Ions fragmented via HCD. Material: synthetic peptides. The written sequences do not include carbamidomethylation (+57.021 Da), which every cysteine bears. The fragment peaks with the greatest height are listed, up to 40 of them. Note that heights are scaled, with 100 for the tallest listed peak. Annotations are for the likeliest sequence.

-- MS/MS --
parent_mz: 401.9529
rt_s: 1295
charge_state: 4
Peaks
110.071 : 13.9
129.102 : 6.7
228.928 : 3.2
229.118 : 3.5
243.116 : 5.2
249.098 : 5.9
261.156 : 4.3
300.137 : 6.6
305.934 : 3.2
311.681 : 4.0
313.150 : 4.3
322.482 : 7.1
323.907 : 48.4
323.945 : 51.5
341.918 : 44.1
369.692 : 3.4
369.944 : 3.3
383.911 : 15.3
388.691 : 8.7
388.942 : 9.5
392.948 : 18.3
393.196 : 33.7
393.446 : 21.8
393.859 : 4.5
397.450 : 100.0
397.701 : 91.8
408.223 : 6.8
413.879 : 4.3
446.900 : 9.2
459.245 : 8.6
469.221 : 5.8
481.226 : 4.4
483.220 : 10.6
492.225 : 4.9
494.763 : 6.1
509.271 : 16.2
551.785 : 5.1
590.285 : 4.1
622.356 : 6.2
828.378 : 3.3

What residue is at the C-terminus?
That is lysine (K).

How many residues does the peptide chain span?
The peptide has 14 residues.

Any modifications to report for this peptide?
None to report.

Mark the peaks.
261.156: y2 +NK, 408.223: y3 +F, 509.271: y4 +T, 622.356: y5 +L, 311.681: y5++, 459.245: y8++ +SAH, 494.763: y9++ +A, 551.785: y10++ +N, 413.879: y11+++ +H, 446.900: y12+++ +V, 369.692: y13++++ +H, 492.225: b9++, 129.102: y1-H2O, 249.098: b2-H2O, 243.116: b4-H2O++, 300.137: b5-H2O++, 828.378: b8-H2O, 483.220: b9-H2O++, 590.285: b11-H2O++, 397.450: p-H2O++++, 397.701: p-NH3++++, 110.071: imm. H, 369.944: y13++++ M+1

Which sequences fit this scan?
EHVHNASAHLTFNK 0.99